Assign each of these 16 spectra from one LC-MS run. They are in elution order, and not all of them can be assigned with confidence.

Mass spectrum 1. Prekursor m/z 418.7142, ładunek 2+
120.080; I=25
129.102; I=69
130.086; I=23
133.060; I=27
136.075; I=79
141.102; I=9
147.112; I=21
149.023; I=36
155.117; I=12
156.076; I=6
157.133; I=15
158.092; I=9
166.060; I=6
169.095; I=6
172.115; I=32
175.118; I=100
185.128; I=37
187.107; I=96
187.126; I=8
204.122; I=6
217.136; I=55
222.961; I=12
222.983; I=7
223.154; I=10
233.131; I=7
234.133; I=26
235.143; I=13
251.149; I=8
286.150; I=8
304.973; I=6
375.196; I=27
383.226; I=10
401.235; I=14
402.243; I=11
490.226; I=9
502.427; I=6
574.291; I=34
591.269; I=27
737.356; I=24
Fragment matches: 175.118 [y1 +R] | 375.196 [y3 +EA] | 737.356 [y6 +SFQ] | 187.107 [b2 +VS] | 591.269 [b5 +FQE] | 158.092 [y1-NH3] | 169.095 [b2-H2O] | 120.080 [F immonium]
Likeliest peptide: VSFQEAR
How sure: 0.70

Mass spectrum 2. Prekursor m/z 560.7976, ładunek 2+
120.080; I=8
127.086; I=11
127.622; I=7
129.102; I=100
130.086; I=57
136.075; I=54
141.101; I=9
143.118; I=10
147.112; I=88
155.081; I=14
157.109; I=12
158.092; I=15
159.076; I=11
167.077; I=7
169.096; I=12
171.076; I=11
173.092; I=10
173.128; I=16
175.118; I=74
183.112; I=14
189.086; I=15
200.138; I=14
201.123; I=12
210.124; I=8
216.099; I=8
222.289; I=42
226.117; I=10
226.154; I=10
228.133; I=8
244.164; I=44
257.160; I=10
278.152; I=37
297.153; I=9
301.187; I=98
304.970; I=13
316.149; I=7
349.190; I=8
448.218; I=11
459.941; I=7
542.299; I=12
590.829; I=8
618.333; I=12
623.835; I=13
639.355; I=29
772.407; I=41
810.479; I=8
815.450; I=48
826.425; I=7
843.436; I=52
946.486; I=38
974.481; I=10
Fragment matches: 147.112 [y1 +K] | 278.152 [y2 +M] | 349.190 [y3 +A] | 618.333 [b5] | 772.407 [b7 +PG] | 843.436 [b8 +A] | 974.481 [b9 +M] | 129.102 [y1-H2O] | 130.086 [y1-NH3] | 946.486 [y9-H2O] | 826.425 [b8-NH3] | 815.450 [a8] | 226.117 [PGA internal] | 120.080 [F immonium]
Likeliest peptide: RFVQSPGAMK
How sure: 0.65

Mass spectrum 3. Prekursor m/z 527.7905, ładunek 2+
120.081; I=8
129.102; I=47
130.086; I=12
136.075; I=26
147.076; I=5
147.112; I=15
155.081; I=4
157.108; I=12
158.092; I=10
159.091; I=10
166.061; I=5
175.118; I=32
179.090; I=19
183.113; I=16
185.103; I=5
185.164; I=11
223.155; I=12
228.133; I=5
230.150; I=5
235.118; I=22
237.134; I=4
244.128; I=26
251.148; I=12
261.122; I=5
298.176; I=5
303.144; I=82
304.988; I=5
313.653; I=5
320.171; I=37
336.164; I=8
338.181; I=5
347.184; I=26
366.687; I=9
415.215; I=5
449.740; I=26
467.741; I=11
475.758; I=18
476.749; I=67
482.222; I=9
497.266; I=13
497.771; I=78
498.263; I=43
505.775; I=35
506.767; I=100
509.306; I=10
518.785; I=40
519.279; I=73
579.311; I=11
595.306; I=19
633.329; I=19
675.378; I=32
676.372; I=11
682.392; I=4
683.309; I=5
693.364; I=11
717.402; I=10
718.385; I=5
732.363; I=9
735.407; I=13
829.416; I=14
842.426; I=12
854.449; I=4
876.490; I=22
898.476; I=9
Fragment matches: nothing assigned
Likeliest peptide: unassigned

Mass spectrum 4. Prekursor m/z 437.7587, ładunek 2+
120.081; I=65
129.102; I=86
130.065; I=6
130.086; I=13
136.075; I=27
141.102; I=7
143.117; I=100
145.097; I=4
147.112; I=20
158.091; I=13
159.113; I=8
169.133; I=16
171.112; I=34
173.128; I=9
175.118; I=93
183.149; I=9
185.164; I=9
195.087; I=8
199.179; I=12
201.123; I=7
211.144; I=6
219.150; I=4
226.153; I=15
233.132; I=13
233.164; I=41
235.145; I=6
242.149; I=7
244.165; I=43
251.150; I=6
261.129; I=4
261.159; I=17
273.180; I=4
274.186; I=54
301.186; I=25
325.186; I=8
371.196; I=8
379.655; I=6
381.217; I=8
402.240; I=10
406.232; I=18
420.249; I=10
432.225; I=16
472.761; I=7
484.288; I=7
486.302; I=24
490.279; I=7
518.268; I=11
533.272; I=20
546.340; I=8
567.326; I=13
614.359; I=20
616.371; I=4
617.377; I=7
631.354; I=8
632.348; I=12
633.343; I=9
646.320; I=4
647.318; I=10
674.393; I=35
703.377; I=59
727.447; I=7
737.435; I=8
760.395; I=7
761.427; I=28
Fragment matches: 175.118 [y1 +R] | 274.186 [y2 +V] | 614.359 [y5 +KPD] | 727.447 [y6 +L] | 261.159 [b2 +FL] | 486.302 [b4 +KP] | 158.091 [y1-NH3] | 235.145 [b4-NH3++] | 233.164 [a2] | 120.081 [F immonium]
Likeliest peptide: FLKPDVR
How sure: 0.50

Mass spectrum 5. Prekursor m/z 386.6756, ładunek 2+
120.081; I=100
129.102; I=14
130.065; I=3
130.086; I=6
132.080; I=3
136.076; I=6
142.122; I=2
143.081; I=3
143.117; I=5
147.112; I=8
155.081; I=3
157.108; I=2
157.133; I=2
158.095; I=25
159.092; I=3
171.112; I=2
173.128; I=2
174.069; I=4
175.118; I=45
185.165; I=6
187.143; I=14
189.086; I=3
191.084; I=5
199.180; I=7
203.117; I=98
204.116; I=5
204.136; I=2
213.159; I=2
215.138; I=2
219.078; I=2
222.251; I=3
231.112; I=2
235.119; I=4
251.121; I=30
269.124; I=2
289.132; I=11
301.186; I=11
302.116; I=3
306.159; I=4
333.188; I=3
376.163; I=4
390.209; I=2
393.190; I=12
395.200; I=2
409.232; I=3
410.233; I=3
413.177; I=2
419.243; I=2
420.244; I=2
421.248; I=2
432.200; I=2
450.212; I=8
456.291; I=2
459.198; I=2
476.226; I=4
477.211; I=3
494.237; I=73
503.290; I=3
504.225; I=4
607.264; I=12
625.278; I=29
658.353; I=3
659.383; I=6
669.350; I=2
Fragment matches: nothing assigned
Likeliest peptide: unassigned

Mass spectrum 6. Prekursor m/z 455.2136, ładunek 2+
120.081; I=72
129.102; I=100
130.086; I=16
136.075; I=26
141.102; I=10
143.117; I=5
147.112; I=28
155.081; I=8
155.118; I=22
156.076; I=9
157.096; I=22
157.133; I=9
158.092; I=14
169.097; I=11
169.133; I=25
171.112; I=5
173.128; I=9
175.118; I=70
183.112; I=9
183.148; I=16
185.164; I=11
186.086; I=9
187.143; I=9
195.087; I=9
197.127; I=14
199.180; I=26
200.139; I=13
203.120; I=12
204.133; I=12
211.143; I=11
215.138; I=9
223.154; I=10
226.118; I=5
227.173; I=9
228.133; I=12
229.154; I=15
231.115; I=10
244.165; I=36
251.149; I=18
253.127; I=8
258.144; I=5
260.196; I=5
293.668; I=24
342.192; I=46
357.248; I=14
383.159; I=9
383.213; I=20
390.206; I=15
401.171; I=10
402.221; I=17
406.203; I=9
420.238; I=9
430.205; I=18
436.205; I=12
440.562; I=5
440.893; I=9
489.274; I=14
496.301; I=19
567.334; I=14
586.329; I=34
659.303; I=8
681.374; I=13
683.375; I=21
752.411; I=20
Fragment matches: nothing assigned
Likeliest peptide: none found

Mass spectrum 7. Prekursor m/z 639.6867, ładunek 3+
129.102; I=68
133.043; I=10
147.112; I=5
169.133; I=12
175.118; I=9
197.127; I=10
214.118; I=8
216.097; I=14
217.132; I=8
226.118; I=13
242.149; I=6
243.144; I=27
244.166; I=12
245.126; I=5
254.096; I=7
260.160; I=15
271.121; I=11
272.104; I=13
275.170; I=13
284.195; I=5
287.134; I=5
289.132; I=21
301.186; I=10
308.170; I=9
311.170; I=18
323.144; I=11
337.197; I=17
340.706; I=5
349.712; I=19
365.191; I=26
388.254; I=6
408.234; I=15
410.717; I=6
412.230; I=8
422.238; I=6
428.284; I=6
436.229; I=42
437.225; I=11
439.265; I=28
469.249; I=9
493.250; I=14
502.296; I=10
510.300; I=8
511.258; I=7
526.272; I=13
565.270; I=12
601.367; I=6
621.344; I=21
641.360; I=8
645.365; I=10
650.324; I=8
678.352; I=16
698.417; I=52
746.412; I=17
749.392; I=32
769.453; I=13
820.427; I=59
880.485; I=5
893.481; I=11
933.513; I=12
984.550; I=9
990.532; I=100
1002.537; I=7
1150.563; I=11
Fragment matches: nothing assigned
Likeliest peptide: none found
Seems to contain ions of: KC(cam)PFTGNVSIR (2+, m/z 639.83): 175.118 [y1] | 289.132 [b2] | 645.365 [y6] | 746.412 [y7] | 893.481 [y8] | 990.532 [y9] | 1150.563 [y10]

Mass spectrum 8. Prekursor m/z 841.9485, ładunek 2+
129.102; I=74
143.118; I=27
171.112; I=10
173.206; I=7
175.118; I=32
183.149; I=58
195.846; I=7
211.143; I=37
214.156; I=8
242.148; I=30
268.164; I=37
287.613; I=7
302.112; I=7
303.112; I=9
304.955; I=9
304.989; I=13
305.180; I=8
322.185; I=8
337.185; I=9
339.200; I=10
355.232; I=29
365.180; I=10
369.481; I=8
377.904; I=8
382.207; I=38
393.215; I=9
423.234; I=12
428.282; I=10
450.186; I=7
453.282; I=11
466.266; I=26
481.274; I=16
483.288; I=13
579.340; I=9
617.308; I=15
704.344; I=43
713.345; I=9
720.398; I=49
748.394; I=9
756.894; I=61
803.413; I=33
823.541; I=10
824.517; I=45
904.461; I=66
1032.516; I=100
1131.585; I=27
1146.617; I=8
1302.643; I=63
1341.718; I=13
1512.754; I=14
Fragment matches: 175.118 [y1 +R] | 322.185 [y2 +F] | 423.234 [y3 +T] | 617.308 [y5 +GH] | 704.344 [y6 +S] | 803.413 [y7 +V] | 904.461 [y8 +T] | 1032.516 [y9 +Q] | 1131.585 [y10 +V] | 1302.643 [y12 +GN] | 756.894 [y14++ +PL] | 171.112 [b2 +AV] | 268.164 [b3 +P] | 143.118 [a2] | 183.149 [PL-CO internal] | 211.143 [PL internal] | 382.207 [PLGN internal] | 481.274 [PLGNV internal]
Likeliest peptide: AVPLGNVQTVSGHTFR
How sure: 0.99
Monoisotopic mass: 1681.8900 Da | Source protein: O-phosphoseryl-tRNA(Sec) selenium transferase (Sepsecs, Q6P6M7) | Residues: 405-420 | Order taken from the database: A1-V2, G5-N6, G12-H13

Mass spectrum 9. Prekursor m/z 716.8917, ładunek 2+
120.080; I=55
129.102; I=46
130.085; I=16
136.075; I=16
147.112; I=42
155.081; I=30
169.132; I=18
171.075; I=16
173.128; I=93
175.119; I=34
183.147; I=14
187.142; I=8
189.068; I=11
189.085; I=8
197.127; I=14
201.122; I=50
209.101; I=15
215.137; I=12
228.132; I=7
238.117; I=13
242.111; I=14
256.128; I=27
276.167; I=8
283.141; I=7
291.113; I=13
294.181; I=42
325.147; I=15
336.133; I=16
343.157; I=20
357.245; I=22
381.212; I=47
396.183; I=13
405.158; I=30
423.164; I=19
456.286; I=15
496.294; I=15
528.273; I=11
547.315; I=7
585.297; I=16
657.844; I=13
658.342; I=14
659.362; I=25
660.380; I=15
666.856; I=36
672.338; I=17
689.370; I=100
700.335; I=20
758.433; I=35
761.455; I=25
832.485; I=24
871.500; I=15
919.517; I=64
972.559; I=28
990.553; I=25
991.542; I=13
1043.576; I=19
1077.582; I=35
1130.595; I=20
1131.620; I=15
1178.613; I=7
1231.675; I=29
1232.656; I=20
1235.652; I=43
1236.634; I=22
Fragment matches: nothing assigned
Likeliest peptide: not identified

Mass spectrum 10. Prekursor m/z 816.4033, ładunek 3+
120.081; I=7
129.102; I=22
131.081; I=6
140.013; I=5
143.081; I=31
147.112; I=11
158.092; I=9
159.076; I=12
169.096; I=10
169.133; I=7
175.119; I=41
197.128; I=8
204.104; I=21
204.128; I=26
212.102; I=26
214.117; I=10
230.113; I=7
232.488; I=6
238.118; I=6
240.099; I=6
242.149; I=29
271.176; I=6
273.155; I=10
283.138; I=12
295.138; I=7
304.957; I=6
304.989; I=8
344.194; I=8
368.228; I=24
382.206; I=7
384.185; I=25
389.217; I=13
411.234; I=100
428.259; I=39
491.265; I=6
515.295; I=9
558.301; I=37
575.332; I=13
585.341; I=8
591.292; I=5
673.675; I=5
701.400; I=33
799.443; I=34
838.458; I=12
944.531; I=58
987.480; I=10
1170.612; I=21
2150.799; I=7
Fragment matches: nothing assigned
Likeliest peptide: not identified

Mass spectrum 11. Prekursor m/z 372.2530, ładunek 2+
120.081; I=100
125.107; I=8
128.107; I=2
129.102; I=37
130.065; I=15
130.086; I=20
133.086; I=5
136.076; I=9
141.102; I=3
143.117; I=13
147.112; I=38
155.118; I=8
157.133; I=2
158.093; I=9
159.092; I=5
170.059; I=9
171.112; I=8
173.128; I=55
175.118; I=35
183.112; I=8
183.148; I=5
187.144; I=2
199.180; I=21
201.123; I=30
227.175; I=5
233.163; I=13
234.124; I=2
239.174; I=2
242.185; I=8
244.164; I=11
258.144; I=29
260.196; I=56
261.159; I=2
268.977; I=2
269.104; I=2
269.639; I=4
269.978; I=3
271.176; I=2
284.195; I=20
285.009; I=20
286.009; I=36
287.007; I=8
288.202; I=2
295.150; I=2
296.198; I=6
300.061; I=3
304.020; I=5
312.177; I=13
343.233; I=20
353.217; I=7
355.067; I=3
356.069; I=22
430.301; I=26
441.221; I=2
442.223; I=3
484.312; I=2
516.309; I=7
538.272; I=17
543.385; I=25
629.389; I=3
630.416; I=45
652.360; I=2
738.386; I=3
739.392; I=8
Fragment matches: 147.112 [y1 +K] | 260.196 [y2 +L] | 430.301 [y4 +GL] | 543.385 [y5 +L] | 630.416 [y6 +S] | 201.123 [b2 +IS] | 484.312 [b5 +LGL] | 129.102 [y1-H2O] | 130.086 [y1-NH3] | 242.185 [y2-H2O] | 183.112 [b2-H2O] | 296.198 [b3-H2O] | 353.217 [b4-H2O] | 173.128 [a2] | 258.144 [SLG internal] | 284.195 [LGL internal]
Likeliest peptide: ISLGLLK
How sure: 0.50
Could also be: LSLGILK [0.30]

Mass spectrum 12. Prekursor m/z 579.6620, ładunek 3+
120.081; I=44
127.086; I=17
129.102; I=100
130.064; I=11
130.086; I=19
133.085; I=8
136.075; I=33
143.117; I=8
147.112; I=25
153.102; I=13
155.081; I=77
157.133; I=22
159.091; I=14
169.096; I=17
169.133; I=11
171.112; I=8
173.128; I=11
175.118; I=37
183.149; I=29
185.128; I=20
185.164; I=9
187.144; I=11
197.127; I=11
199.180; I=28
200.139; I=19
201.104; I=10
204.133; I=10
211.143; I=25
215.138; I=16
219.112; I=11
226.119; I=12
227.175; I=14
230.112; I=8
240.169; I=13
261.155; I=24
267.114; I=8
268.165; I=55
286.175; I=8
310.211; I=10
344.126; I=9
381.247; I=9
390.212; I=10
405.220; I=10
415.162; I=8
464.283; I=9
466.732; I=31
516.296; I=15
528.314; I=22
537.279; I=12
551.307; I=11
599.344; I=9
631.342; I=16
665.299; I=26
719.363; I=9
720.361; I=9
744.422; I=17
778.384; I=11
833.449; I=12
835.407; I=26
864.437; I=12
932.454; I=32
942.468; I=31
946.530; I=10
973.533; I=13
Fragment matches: nothing assigned
Likeliest peptide: no peptide assigned

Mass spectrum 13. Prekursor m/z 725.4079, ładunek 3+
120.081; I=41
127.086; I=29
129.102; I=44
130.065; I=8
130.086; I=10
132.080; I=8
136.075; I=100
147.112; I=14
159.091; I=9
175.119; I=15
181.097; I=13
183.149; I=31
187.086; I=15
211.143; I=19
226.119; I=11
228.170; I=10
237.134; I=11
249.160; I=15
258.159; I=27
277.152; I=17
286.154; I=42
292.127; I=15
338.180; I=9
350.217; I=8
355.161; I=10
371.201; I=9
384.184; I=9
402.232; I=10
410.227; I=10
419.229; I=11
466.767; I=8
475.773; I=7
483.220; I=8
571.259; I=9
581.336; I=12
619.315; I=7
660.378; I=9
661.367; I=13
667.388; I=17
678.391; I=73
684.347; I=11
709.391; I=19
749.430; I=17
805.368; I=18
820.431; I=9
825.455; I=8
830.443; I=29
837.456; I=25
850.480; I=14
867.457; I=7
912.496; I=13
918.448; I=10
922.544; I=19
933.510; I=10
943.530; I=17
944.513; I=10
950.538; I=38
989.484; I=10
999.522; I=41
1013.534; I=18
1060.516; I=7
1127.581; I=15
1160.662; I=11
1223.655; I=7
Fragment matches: nothing assigned
Likeliest peptide: no reliable match

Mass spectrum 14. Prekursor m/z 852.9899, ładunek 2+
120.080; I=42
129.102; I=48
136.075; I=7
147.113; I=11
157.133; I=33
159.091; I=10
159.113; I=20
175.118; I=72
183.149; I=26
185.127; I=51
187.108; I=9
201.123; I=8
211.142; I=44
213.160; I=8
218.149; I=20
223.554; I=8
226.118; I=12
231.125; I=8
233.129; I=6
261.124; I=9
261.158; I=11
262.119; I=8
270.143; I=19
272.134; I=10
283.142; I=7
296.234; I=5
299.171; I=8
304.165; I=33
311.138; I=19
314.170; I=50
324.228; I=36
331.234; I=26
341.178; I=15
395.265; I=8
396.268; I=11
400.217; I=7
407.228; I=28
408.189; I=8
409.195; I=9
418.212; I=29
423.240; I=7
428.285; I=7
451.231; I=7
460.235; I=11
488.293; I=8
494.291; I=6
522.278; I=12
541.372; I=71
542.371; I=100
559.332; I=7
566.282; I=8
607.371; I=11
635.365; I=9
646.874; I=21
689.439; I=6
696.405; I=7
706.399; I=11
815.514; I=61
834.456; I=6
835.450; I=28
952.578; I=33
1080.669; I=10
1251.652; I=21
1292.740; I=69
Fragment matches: 175.118 [y1 +R] | 815.514 [y7] | 1080.669 [y9 +KH] | 1292.740 [y11 +PD] | 646.874 [y11++] | 696.405 [y12++ +V] | 185.127 [b2 +AL] | 314.170 [b3 +E] | 157.133 [a2] | 341.178 [PDK internal] | 120.080 [F immonium]
Likeliest peptide: ALEVPDKHPLAFVIR
How sure: 0.99
Monoisotopic mass: 1703.9723 Da | Source protein: Large ribosomal subunit protein uL30-like 1 (Rpl7l1, Q9D8M4) | Residues: 78-92 | Order taken from the database: A1-L2, P5-D6, K7-H8, P9-I14

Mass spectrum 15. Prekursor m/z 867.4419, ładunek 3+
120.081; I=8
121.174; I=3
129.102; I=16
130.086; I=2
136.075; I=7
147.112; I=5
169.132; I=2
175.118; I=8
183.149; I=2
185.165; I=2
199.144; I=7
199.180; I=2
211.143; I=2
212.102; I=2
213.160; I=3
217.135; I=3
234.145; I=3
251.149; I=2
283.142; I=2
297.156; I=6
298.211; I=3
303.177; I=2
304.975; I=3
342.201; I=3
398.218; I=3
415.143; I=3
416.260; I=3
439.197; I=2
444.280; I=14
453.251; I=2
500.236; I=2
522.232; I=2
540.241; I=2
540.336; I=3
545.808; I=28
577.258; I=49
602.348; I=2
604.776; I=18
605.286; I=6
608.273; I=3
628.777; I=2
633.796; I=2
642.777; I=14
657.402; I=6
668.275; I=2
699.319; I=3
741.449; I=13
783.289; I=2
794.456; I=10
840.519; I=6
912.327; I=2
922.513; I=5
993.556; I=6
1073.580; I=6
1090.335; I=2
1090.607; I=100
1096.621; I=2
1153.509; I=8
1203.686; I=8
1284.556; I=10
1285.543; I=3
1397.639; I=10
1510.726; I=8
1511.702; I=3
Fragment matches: nothing assigned
Likeliest peptide: no confident match

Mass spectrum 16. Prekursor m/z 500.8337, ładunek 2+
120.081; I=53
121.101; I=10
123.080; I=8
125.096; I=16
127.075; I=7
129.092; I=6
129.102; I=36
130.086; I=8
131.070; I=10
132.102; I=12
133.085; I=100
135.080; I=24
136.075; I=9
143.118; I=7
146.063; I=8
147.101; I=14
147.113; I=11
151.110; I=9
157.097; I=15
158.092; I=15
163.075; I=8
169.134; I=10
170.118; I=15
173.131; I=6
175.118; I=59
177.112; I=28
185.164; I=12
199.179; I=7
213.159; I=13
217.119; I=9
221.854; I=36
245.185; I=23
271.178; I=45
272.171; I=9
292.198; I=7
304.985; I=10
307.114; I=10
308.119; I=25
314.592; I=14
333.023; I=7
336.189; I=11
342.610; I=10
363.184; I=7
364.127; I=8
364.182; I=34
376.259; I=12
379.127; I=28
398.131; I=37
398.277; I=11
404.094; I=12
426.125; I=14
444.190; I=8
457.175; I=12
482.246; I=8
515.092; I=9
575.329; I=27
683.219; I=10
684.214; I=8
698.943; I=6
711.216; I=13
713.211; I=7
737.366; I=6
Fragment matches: nothing assigned
Likeliest peptide: not identified

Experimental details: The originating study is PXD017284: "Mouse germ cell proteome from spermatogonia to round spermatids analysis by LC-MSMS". The material is from Mus musculus. Conditions of this sample: material: male germ cells; fraction: fraction 5. Proteolysis was carried out with trypsin. Run on Q Exactive HF, fragmented with HCD.